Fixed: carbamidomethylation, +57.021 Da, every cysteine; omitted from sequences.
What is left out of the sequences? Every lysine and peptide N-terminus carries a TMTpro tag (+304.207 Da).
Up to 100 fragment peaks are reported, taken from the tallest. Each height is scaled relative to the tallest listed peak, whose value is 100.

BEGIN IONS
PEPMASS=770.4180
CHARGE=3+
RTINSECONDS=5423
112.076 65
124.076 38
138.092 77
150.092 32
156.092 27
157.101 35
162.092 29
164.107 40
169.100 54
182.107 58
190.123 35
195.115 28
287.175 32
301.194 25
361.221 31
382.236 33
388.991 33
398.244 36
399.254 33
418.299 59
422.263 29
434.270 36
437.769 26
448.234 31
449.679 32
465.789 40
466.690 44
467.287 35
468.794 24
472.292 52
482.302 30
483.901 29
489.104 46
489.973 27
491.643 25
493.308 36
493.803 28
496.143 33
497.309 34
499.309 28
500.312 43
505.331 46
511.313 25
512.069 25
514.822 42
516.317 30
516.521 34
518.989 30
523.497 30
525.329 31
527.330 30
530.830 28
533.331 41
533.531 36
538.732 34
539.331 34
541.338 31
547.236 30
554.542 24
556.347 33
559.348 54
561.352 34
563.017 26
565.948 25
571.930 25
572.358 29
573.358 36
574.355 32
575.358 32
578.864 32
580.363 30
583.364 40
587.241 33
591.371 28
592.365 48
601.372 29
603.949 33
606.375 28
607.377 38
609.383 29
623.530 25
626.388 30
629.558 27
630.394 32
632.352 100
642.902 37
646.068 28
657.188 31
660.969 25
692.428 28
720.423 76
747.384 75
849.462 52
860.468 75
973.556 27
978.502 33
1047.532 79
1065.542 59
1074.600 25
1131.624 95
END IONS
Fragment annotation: 418.299 b1 | 448.234 y3 | 505.331 b2 | 574.355 b3-H2O | 592.365 b3 | 632.352 y5 | 692.428 a4 | 720.423 b4 | 747.384 y6 | 849.462 b5 | 860.468 y7 | 973.556 y8 | 978.502 b6 | 1047.532 b7-H2O | 1065.542 b7 | 1074.600 y9 | 1131.624 y10
Peptide candidates:
1. LSSQEESIGTLLDAIICR: firm
Chemical formula: C92[13C]7H170N24[15N]2O34S
Species: Homo sapiens
Neutral mass: 2308.232 Da

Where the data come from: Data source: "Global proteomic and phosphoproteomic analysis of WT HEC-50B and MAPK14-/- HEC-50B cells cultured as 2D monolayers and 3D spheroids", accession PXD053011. Sample source (organism): Homo sapiens. Sample details: strain: HEC-50B; material: cells; time: 12 days culture; extract: phosphopeptides (Fe-NTA enrichment); mixed conditions: wild type and MAPK14 knockout, 2D monolayer and 3D spheroid; fraction: 4. Digest: trypsin. The peptide ions were fragmented by HCD; the mass spectrometer was Orbitrap Exploris 480.